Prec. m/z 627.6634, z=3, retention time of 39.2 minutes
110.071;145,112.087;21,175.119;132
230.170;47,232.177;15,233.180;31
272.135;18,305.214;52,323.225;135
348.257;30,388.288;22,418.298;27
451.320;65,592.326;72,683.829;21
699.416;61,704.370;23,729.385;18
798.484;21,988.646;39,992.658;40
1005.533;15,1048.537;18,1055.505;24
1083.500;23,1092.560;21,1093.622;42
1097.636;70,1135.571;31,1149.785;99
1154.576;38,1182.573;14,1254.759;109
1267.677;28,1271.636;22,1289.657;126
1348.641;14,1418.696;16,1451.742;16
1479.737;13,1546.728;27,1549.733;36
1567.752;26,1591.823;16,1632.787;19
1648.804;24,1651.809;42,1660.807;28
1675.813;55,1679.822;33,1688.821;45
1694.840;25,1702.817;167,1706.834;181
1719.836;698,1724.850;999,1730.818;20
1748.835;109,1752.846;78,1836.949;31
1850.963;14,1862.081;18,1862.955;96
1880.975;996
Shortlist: no confident match
Observed mass: 1879.968 Da

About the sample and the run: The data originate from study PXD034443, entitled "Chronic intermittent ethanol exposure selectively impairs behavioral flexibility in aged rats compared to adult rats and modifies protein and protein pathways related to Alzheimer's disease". This sample is of Rattus norvegicus origin. Sample conditions: material: hippocampus; time: aged (70 weeks old at start); tmt mix: ethanol gavage and water gavage rats; fraction: 23. Proteins were digested with trypsin. Instrument = Q Exactive HF.